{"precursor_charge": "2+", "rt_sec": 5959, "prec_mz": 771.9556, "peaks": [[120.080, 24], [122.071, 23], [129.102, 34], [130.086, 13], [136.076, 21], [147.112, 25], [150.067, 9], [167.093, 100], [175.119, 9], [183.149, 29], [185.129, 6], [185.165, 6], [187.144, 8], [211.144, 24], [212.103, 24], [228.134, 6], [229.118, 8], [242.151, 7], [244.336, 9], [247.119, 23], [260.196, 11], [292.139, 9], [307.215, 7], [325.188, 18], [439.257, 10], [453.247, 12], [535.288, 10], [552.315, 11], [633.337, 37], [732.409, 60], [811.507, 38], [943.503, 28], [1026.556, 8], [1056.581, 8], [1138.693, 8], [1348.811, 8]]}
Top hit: (cam)-HPLIDVPNLQVIK (leaning, 70%) / H(cam)PLIDVPNLQVIK (doubtful, 20%)
Fragment matches (first sequence): 147.11 is y(1); 260.20 is y(2); 811.51 is y(7); 1138.69 is y(10); 1348.81 is y(12); 292.14 is b(2); 633.34 is b(5); 732.41 is b(6); 943.50 is b(8); 1056.58 is b(9); 129.10 is y(1)-H2O; 130.09 is y(1)-NH3; 167.09 is a(1); 183.15 is int PL-CO; 211.14 is int PL; 212.10 is int PN; 228.13 is int NL; 229.12 is int ID; 242.15 is int LQ; 325.19 is int PNL; 439.26 is int PLID; 453.25 is int PNLQ; 552.32 is int PNLQV

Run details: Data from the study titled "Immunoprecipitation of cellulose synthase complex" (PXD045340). The sample comes from Arabidopsis thaliana. Sample details: material: seedlings; genotype: expressing LTi6b-GFP; treatment: control bait LTi6b-GFP; time: 10 days old; extract: GFP-Trap immunoprecipitation, on-bead trypsin digest. The digesting enzyme was trypsin. Data were collected with HCD fragmentation on Q Exactive.